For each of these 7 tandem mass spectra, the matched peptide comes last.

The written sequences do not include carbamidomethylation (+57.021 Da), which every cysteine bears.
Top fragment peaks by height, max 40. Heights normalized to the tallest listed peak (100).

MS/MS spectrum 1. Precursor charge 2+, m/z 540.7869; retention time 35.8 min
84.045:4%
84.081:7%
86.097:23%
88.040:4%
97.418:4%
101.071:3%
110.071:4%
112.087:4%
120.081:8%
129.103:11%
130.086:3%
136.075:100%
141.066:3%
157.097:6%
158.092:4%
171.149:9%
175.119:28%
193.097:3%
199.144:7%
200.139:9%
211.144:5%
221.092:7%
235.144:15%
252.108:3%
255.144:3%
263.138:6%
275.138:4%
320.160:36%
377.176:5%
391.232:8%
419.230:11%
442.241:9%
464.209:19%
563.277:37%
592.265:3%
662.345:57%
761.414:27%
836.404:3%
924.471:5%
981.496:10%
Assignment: VGYVVVSSDR
Confidence: secure
Other contenders: none
Peak identities:
84.045:4% = ?
84.081:7% = ?
86.097:23% = ?
88.040:4% = immonium D
97.418:4% = ?
101.071:3% = ?
110.071:4% = ?
112.087:4% = immonium R-NH3
120.081:8% = ?
129.103:11% = a2
130.086:3% = ?
136.075:100% = immonium Y
141.066:3% = ?
157.097:6% = b2
158.092:4% = y1-NH3
171.149:9% = internal VV-CO
175.119:28% = y1
193.097:3% = internal GY-CO
199.144:7% = internal VV
200.139:9% = ?
211.144:5% = ?
221.092:7% = internal GY
235.144:15% = internal YV-CO
252.108:3% = ?
255.144:3% = ?
263.138:6% = internal YV
275.138:4% = ?
320.160:36% = b3
377.176:5% = y3
391.232:8% = a4
419.230:11% = b4
442.241:9% = ?
464.209:19% = y4
563.277:37% = y5
592.265:3% = ?
662.345:57% = y6
761.414:27% = y7
836.404:3% = ?
924.471:5% = y8
981.496:10% = y9

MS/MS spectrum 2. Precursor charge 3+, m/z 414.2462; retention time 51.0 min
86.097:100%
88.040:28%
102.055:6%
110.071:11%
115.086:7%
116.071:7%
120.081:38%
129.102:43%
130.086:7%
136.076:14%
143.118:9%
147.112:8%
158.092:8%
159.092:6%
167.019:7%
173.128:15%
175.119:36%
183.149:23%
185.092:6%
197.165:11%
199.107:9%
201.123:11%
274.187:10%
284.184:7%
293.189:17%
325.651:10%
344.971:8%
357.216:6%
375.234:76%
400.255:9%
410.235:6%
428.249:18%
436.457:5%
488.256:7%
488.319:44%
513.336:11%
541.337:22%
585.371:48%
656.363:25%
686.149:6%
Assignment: KIDALDPLTVR
Confidence: secure
Other contenders: none
Peak identities:
86.097:100% = immonium L/I
88.040:28% = immonium D
102.055:6% = ?
110.071:11% = ?
115.086:7% = ?
116.071:7% = ?
120.081:38% = ?
129.102:43% = ?
130.086:7% = ?
136.076:14% = ?
143.118:9% = ?
147.112:8% = ?
158.092:8% = y1-NH3
159.092:6% = ?
167.019:7% = ?
173.128:15% = internal TV-CO
175.119:36% = y1
183.149:23% = ?
185.092:6% = ?
197.165:11% = ?
199.107:9% = ?
201.123:11% = internal TV
274.187:10% = y2
284.184:7% = y5-H2O++
293.189:17% = y5++
325.651:10% = ?
344.971:8% = ?
357.216:6% = b3
375.234:76% = y3
400.255:9% = a4
410.235:6% = b4-H2O
428.249:18% = b4
436.457:5% = ?
488.256:7% = ?
488.319:44% = y4
513.336:11% = a5
541.337:22% = b5
585.371:48% = y5
656.363:25% = b6
686.149:6% = ?

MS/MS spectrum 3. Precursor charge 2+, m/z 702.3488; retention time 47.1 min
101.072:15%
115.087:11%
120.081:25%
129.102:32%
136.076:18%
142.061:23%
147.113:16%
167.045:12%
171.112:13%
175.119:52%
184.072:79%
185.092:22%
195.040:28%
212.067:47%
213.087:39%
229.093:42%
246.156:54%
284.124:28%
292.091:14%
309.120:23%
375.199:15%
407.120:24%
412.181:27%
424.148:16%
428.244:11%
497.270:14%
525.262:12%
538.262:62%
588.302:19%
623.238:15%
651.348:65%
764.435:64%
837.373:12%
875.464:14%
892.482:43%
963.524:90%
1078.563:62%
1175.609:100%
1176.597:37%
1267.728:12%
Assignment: NNPDAQLIYEAR
Confidence: secure
Other contenders: none
Peak identities:
101.072:15% = immonium Q
115.087:11% = ?
120.081:25% = ?
129.102:32% = ?
136.076:18% = immonium Y
142.061:23% = ?
147.113:16% = ?
167.045:12% = ?
171.112:13% = ?
175.119:52% = y1
184.072:79% = ?
185.092:22% = internal PD-CO
195.040:28% = ?
212.067:47% = b2-NH3
213.087:39% = internal PD
229.093:42% = b2
246.156:54% = y2
284.124:28% = internal PDA
292.091:14% = ?
309.120:23% = b3-NH3
375.199:15% = y3
407.120:24% = ?
412.181:27% = internal PDAQ
424.148:16% = b4-NH3
428.244:11% = ?
497.270:14% = ?
525.262:12% = ?
538.262:62% = y4
588.302:19% = y10++
623.238:15% = b6-NH3
651.348:65% = y5
764.435:64% = y6
837.373:12% = ?
875.464:14% = y7-NH3
892.482:43% = y7
963.524:90% = y8
1078.563:62% = y9
1175.609:100% = y10
1176.597:37% = ?
1267.728:12% = ?

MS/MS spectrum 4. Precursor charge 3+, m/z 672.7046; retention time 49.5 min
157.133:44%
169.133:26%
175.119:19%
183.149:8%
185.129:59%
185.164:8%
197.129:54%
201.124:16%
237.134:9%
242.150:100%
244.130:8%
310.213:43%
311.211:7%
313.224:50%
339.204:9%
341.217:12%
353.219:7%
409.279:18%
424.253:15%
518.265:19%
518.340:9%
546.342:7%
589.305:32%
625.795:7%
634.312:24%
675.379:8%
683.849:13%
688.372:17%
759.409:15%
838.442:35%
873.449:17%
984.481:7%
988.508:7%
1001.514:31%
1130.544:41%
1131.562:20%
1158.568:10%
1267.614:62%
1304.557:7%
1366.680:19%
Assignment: LAGVPVIVHEQNAVAGTANR
Confidence: secure
Other contenders: none
Peak identities:
157.133:44% = a2
169.133:26% = internal VP-CO
175.119:19% = y1
183.149:8% = ?
185.129:59% = b2
185.164:8% = ?
197.129:54% = internal VP
201.124:16% = ?
237.134:9% = internal VH
242.150:100% = b3
244.130:8% = ?
310.213:43% = internal PVI
311.211:7% = ?
313.224:50% = a4
339.204:9% = ?
341.217:12% = b4
353.219:7% = internal GVPV
409.279:18% = internal VPVI
424.253:15% = ?
518.265:19% = y5
518.340:9% = ?
546.342:7% = internal PVIVH
589.305:32% = y6
625.795:7% = y12-NH3++
634.312:24% = y12++
675.379:8% = internal PVIVHE
683.849:13% = y13++
688.372:17% = y7
759.409:15% = y8
838.442:35% = y16++
873.449:17% = y9
984.481:7% = y10-NH3
988.508:7% = ?
1001.514:31% = y10
1130.544:41% = y11
1131.562:20% = ?
1158.568:10% = ?
1267.614:62% = y12
1304.557:7% = ?
1366.680:19% = y13

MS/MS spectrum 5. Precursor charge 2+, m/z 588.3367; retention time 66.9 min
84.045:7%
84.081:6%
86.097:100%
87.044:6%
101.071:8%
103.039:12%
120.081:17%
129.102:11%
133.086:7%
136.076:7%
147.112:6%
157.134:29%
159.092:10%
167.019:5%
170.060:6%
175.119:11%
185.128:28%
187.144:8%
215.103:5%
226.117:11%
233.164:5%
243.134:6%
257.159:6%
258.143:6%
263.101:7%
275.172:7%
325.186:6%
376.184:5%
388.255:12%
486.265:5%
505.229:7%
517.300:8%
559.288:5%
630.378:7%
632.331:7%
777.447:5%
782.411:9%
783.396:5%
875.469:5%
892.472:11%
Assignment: LAVDFIELQK
Confidence: secure
Other contenders: none
Peak identities:
84.045:7% = immonium E-H2O
84.081:6% = immonium K-NH3
86.097:100% = immonium L/I
87.044:6% = ?
101.071:8% = immonium Q
103.039:12% = ?
120.081:17% = immonium F
129.102:11% = y1-H2O
133.086:7% = ?
136.076:7% = ?
147.112:6% = y1
157.134:29% = a2
159.092:10% = ?
167.019:5% = ?
170.060:6% = ?
175.119:11% = ?
185.128:28% = b2
187.144:8% = ?
215.103:5% = internal VD
226.117:11% = ?
233.164:5% = ?
243.134:6% = internal IE
257.159:6% = y2-H2O
258.143:6% = y2-NH3
263.101:7% = internal DF
275.172:7% = y2
325.186:6% = ?
376.184:5% = internal DFI
388.255:12% = y3
486.265:5% = ?
505.229:7% = internal DFIE
517.300:8% = y4
559.288:5% = ?
630.378:7% = y5
632.331:7% = ?
777.447:5% = y6
782.411:9% = ?
783.396:5% = ?
875.469:5% = ?
892.472:11% = y7

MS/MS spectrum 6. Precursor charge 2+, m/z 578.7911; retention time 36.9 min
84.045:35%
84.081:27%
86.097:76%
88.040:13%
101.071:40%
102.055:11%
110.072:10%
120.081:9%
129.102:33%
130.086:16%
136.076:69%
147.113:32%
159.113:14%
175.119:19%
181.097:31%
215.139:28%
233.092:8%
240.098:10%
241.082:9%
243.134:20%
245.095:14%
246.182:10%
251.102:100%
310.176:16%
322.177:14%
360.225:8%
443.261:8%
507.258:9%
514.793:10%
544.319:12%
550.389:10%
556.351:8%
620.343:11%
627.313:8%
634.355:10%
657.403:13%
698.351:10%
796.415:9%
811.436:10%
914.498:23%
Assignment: M[Oxidation]PTLAAM[Oxidation]VYK
Confidence: secure
Other contenders: none
Peak identities:
84.045:35% = ?
84.081:27% = immonium K-NH3
86.097:76% = immonium L/I
88.040:13% = ?
101.071:40% = ?
102.055:11% = ?
110.072:10% = ?
120.081:9% = ?
129.102:33% = y1-H2O
130.086:16% = y1-NH3
136.076:69% = immonium Y
147.113:32% = y1
159.113:14% = ?
175.119:19% = ?
181.097:31% = b2-CH4SO
215.139:28% = ?
233.092:8% = ?
240.098:10% = ?
241.082:9% = ?
243.134:20% = ?
245.095:14% = b2
246.182:10% = ?
251.102:100% = ?
310.176:16% = y2
322.177:14% = ?
360.225:8% = ?
443.261:8% = ?
507.258:9% = ?
514.793:10% = ?
544.319:12% = ?
550.389:10% = ?
556.351:8% = ?
620.343:11% = ?
627.313:8% = y5
634.355:10% = y6-CH4SO
657.403:13% = ?
698.351:10% = y6
796.415:9% = ?
811.436:10% = y7
914.498:23% = ?

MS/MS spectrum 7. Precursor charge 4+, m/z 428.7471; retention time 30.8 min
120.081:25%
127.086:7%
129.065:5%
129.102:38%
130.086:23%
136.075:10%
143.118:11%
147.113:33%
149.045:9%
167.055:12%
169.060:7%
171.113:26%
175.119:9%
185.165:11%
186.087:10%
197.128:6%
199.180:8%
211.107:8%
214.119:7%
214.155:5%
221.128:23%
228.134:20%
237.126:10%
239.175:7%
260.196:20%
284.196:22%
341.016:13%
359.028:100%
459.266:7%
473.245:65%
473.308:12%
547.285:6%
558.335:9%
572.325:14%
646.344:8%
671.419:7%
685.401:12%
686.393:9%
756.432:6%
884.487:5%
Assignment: VQIIKRDEEQGGVLK
Confidence: probable
Other contenders: none
Peak identities:
120.081:25% = ?
127.086:7% = ?
129.065:5% = ?
129.102:38% = y1-H2O
130.086:23% = y1-NH3
136.075:10% = ?
143.118:11% = ?
147.113:33% = y1
149.045:9% = ?
167.055:12% = ?
169.060:7% = ?
171.113:26% = ?
175.119:9% = ?
185.165:11% = ?
186.087:10% = ?
197.128:6% = ?
199.180:8% = ?
211.107:8% = b2-NH3
214.119:7% = ?
214.155:5% = ?
221.128:23% = ?
228.134:20% = b2
237.126:10% = ?
239.175:7% = ?
260.196:20% = y2
284.196:22% = ?
341.016:13% = ?
359.028:100% = ?
459.266:7% = ?
473.245:65% = ?
473.308:12% = y5
547.285:6% = ?
558.335:9% = ?
572.325:14% = ?
646.344:8% = ?
671.419:7% = ?
685.401:12% = ?
686.393:9% = ?
756.432:6% = ?
884.487:5% = ?

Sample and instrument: Proteins were proteolysed with trypsin. MS/MS on Q Exactive, fragmentation by HCD.